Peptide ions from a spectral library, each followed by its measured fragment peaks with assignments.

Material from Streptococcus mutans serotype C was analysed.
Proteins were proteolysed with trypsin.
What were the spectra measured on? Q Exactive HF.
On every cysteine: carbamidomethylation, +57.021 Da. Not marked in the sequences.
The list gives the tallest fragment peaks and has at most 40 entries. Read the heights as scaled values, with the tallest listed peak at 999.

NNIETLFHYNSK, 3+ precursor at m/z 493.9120
102.06	419	imm. E
110.07	683	imm. H
120.08	575	imm. F
129.10	999	y1-H2O
130.09	161	y1-NH3
136.08	354	imm. Y
147.11	170	y1
173.09	148	?
175.12	325	?
184.07	194	?
185.16	155	?
187.14	184	?
188.07	233	?
200.14	125	?
201.09	173	?
209.09	121	?
212.07	149	b2-NH3
215.14	264	?
223.15	139	?
229.09	229	b2
237.14	212	?
238.12	185	?
240.13	121	?
251.15	186	?
276.17	265	?
280.13	128	?
303.69	168	?
350.22	137	?
389.25	476	?
398.19	154	y6(2+)
502.34	506	?
505.26	176	y8(2+)
511.25	286	y4
514.26	129	?
560.77	198	y9-H2O(2+)
631.38	369	?
648.31	312	y5
702.41	164	?
795.37	315	y6
1009.50	144	y8
Conf.: 99%

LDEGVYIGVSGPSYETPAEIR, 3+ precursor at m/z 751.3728
175.12	316	y1
185.16	171	?
187.07	124	internal EG
201.12	112	a2
213.16	168	?
216.91	616	?
216.93	112	?
229.12	108	b2
249.16	117	internal YI-CO
277.16	141	internal YI
288.20	390	y2
293.17	136	y5(2+)
302.10	156	internal DEG
389.24	145	?
585.33	999	y5
614.32	148	?
686.38	529	y6
731.40	127	?
749.39	198	?
777.38	618	?
797.40	128	y7-H2O
802.43	122	?
815.42	833	y7
816.41	128	?
862.47	367	?
863.45	136	?
889.48	123	?
890.48	664	?
891.47	450	?
931.97	132	?
959.52	721	?
978.49	342	y8
1065.53	214	y9
1162.56	400	y10
1290.65	124	?
1306.64	146	y12
Conf.: 99%